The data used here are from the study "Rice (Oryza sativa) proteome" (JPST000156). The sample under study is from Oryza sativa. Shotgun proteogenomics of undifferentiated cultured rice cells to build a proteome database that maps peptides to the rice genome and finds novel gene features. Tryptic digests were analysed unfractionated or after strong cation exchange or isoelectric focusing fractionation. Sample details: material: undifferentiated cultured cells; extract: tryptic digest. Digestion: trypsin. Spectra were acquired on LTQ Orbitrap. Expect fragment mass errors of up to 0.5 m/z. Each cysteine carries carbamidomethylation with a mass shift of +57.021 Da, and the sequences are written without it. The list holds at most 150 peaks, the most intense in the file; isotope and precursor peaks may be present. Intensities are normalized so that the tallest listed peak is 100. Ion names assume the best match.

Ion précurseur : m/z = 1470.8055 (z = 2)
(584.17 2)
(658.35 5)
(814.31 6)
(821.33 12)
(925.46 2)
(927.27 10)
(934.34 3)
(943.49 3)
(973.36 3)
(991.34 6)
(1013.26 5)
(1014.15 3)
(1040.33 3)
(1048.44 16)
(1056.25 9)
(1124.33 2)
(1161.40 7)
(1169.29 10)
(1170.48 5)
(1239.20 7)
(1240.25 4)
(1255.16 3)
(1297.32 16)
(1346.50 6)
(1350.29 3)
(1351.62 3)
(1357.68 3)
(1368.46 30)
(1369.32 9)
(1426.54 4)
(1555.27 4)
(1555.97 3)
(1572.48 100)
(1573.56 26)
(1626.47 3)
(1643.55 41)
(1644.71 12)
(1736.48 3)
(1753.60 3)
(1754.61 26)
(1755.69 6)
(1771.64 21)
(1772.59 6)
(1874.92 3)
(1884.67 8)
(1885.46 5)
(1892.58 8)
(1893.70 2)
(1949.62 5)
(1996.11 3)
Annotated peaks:
y6: 658.35
y7: 821.33
y8: 934.34
y9: 991.34
y10: 1048.44
y11: 1161.40
y13: 1346.50
y15: 1572.48
y16: 1643.55
y17: 1771.64
y18: 1884.67
y25++: 1357.68
b8: 927.27
b9: 1056.25
b10: 1169.29
b11: 1297.32
b12: 1368.46
b17: 1892.58
b18: 1949.62
y5-NH3: 584.17
y9-H2O: 973.36
y16-NH3: 1626.47
y17-H2O: 1753.60
y17-NH3: 1754.61
b12-H2O: 1350.29
b12-NH3: 1351.62
b17-H2O: 1874.92
b10 iso1: 1170.48
b12 iso1: 1369.32
y15 iso1: 1573.56
y16 iso1: 1644.71
y17-NH3 iso1: 1755.69
y17 iso1: 1772.59
b17 iso1: 1893.70
Suggested sequence: LLEPVYLVEIQAPENALGGIYGVLNQK [0.99]
Elemental formula: C136H218N32O40 | Calculated mass: 2939.6008 Da | Precursor mass error: -1.5 ppm | Share of listed intensity explained: 88% | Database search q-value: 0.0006 | Observed mass: 2939.596 Da | Residues whose order the peaks leave open: E3-V8, P13-E14, N15-A16, G22-K27